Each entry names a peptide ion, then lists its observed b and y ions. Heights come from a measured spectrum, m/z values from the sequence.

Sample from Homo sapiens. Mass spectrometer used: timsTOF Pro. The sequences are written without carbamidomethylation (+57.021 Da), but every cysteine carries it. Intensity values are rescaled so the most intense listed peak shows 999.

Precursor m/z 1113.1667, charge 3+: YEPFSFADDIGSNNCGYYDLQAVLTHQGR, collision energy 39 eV
232.140;394 y2, 293.113;500 b2, 360.199;421 y3, 441.251;666 y8^2
497.258;535 y4, 537.234;394 b4, 561.823;622 y10^2, 598.306;955 y5
619.336;368 y11^2, 624.266;657 b5, 700.868;657 y12^2, 711.390;254 y6
771.335;394 b6, 810.458;543 y7, 842.372;482 b7, 881.495;561 y8
890.925;473 y15^2, 957.399;350 b8, 1004.968;500 y17^2, 1009.554;280 y9
1048.484;456 y18^2, 1072.426;999 b9, 1076.995;999 y19^2, 1133.537;596 y20^2
1185.510;675 b10, 1191.051;368 y21^2, 1242.531;175 b11, 1248.564;368 y22^2
1284.083;202 y23^2, 1357.617;394 y24^2, 1400.728;456 y12, 1401.133;473 y25^2
1474.667;535 y26^2, 1523.193;315 y27^2

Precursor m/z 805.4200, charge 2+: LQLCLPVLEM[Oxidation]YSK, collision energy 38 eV
242.150;571 b2, 355.234;880 b3, 397.208;500 y3, 515.265;999 b4
544.244;285 y4, 628.349;563 b5, 673.286;729 y5, 786.370;190 y6
824.470;500 b7, 885.439;428 y7, 937.554;412 b8, 982.491;404 y8
1066.597;349 b9, 1095.575;238 y9, 1255.606;254 y10, 1368.690;293 y11

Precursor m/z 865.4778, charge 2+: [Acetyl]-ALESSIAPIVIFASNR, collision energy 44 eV
227.139;476 b2, 356.182;999 b3, 376.194;284 y3, 443.214;630 b4
447.231;430 y4, 530.246;546 b5, 594.299;630 y5, 643.330;584 b6
707.383;745 y6, 714.367;484 b7, 806.452;269 y7, 919.536;315 y8
924.504;85 b9, 1016.589;891 y9, 1087.626;599 y10, 1136.656;507 b11
1200.710;223 y11, 1287.742;77 y12, 1374.774;92 y13, 1503.817;184 y14

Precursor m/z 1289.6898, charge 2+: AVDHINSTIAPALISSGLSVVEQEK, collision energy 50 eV
404.214;337 y3, 423.199;999 b4, 533.257;505 y4, 536.283;393 b5
632.325;236 y5, 650.326;303 b6, 731.393;606 y6, 737.358;685 b7
818.425;247 y7, 838.405;146 b8, 951.489;651 b9, 988.531;247 y9
1022.527;505 b10, 1075.563;247 y10, 1162.595;123 y11, 1275.679;112 y12
1303.700;258 b13, 1556.853;505 y15